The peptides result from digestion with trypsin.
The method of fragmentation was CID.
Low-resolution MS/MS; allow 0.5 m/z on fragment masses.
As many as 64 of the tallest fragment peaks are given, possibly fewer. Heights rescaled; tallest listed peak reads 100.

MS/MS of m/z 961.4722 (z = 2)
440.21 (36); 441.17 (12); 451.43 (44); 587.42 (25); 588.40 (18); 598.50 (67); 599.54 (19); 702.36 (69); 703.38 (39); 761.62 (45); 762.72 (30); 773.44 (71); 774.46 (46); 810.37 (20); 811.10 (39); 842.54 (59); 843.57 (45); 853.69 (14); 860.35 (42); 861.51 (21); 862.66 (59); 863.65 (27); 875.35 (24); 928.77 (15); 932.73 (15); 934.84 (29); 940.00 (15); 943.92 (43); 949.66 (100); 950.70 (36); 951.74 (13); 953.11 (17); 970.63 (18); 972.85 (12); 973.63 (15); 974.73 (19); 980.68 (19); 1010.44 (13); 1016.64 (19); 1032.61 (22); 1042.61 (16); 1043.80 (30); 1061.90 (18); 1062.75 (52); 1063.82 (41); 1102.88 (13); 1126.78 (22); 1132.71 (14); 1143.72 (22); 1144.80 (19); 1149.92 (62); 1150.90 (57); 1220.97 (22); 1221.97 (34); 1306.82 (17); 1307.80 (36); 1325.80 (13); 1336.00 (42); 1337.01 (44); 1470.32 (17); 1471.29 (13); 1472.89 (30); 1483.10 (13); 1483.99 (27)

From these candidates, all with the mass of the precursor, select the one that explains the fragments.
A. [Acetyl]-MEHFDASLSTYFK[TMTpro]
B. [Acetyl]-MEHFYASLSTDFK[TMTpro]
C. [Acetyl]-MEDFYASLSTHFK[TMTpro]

Answer: A

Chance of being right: 99%
Annotated peaks: {"440.21": "b3", "441.17": "b3 M+1", "451.43": "y1", "587.42": "b4", "598.50": "y2", "599.54": "y2 M+1", "702.36": "b5", "703.38": "b5 M+1", "761.62": "y3", "773.44": "b6", "774.46": "b6 M+1", "860.35": "b7", "861.51": "b7 M+1", "862.66": "y4", "863.65": "y4 M+1", "875.35": "y12++", "949.66": "y5", "950.70": "y5 M+1", "973.63": "b8", "1032.61": "a9", "1042.61": "b9-H2O", "1062.75": "y6", "1063.82": "y6 M+1", "1132.71": "y7-NH3", "1149.92": "y7", "1336.00": "y9"}